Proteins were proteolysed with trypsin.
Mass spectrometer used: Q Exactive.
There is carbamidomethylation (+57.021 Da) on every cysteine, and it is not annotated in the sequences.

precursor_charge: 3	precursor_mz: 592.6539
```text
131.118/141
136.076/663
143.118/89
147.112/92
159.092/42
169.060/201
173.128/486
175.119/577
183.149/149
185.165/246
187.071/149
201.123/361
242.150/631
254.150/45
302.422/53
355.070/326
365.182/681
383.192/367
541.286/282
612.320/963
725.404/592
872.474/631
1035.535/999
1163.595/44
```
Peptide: EGLTVLQYFIATHGAR - high
Elemental formula: C81H126N22O23
Theoretical neutral mass: 1774.9366 Da
Error: +1.8 ppm
Matched intensity: 79%
Bond coverage: 8 of 15
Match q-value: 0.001
Annotated peaks: 1035.535 [y9] | 612.320 [y6] | 136.076 [imm. Y] | 242.150 [internal LQ] | 872.474 [y8] | 725.404 [y7] | 175.119 [y1] | 173.128 [internal TV-CO] | 383.192 [b4-H2O] | 201.123 [internal TV] | 541.286 [y5] | 169.060 [b2-H2O] | 187.071 [b2] | 1163.595 [y10]